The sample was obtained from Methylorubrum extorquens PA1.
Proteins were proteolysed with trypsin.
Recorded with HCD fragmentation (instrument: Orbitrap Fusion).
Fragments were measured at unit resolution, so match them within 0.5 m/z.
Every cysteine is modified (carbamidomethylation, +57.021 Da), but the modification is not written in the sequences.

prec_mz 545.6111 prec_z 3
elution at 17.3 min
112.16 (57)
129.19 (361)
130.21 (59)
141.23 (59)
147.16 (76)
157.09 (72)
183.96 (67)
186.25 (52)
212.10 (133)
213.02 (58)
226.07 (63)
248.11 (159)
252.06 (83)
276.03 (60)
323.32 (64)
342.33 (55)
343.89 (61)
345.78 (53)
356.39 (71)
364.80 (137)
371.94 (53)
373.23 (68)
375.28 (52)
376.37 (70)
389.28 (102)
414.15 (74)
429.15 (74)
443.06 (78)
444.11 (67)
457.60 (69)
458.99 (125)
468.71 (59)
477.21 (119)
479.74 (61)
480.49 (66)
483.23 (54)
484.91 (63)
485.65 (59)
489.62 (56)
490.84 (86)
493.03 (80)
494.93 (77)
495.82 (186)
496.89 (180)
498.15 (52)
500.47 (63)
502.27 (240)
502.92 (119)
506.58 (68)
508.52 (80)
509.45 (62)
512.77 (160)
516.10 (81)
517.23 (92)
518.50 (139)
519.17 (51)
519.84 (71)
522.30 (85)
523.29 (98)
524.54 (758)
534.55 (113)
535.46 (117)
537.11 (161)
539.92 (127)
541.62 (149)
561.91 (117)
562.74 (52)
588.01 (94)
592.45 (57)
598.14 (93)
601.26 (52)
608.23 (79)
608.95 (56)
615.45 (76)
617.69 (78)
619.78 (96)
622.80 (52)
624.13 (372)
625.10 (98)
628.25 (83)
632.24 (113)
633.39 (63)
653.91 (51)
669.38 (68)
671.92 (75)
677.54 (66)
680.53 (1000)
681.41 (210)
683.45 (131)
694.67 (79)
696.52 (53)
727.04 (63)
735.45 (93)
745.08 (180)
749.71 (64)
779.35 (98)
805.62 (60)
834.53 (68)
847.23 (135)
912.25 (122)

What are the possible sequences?
M[Oxidation]KLNEIRDNEGATK [0.99]

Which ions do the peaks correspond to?
248.11 y2, 252.06 b4^2+, 276.03 b2, 502.27 y9^2+, 502.92 b4, 508.52 b8^2+, 624.13 y11^2+, 632.24 b5, 680.53 y12^2+, 745.08 b6

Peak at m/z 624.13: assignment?
For m/z 624.13, the assignment is y11^2+: the last 11 residues (NEIRDNEGATK), charge 2+.

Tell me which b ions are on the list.
b2, b4, b5, b6 and b8.